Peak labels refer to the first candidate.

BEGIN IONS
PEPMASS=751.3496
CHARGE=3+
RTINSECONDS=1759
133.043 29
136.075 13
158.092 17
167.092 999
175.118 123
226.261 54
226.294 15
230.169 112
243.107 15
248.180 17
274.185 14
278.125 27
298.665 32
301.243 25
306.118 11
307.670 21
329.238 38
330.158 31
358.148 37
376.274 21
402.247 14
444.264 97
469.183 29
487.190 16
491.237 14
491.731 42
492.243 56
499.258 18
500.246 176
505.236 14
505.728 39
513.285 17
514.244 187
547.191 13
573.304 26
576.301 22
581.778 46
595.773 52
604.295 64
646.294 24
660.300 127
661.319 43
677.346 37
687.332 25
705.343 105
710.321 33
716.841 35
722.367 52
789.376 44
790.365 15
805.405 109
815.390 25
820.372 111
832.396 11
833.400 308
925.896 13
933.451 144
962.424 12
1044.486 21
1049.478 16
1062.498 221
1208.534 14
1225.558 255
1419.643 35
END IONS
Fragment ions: 175.118 = y(1) +R | 274.185 = y(2) +V | 402.247 = y(3) +Q | 573.304 = y(5) +GN | 820.372 = y(7) +C[Carbamidomethyl]S | 933.451 = y(8) +L | 1062.498 = y(9) +E | 1225.558 = y(10) +Y | 1419.643 = y(11) +H[Carbamidomethyl] | 710.321 = y(11)^2 | 329.238 = b(1) +[TMT6plex]-V | 444.264 = b(2) +D | 604.295 = b(3) +C[Carbamidomethyl] | 705.343 = b(4) +T | 833.400 = b(5) +Q | 514.244 = b(6)^2 +H[Carbamidomethyl] | 595.773 = b(7)^2 +Y | 660.300 = b(8)^2 +E | 716.841 = b(9)^2 +L | 925.896 = b(13)^2 | 158.092 = y(1)-NH3 | 499.258 = y(4)-NH3 | 1044.486 = y(9)-H2O | 1208.534 = y(10)-NH3 | 687.332 = b(4)-H2O | 815.390 = b(5)-H2O | 505.236 = b(6)-H2O^2 | 505.728 = b(6)-NH3^2 | 301.243 = a(1) | 576.301 = a(3) | 677.346 = a(4) | 805.405 = a(5) | 243.107 = int NQ | 330.158 = int H[Carbamidomethyl]Y-CO | 358.148 = int H[Carbamidomethyl]Y | 469.183 = int H[Carbamidomethyl]YE-H2O | 487.190 = int H[Carbamidomethyl]YE | 133.043 = Imm-C(cam) | 136.075 = Imm-Y | 230.169 = intact tag
Suggested sequence: [TMT6plex]-VDC[Carbamidomethyl]TQH[Carbamidomethyl]YELC[Carbamidomethyl]SGNQVR
Assignment confidence: 0.90
Calculated monoisotopic mass: 2251.0313 Da
Intensity explained: 60%
Bond coverage: 13 of 15
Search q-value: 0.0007
Observed mass: 2251.027 Da

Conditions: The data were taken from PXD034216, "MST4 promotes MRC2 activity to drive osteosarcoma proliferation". The sample was sourced from Homo sapiens. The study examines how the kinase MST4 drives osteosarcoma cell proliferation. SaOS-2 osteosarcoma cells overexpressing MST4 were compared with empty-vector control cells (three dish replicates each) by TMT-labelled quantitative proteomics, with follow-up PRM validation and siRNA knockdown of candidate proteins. Recorded for this sample: strain: SaOS-2; material: osteosarcoma cells; tmt mix: MST4 overexpression and empty vector control, three replicates each. Proteins were subjected to digestion with trypsin. Data were collected with HCD fragmentation on Orbitrap Fusion.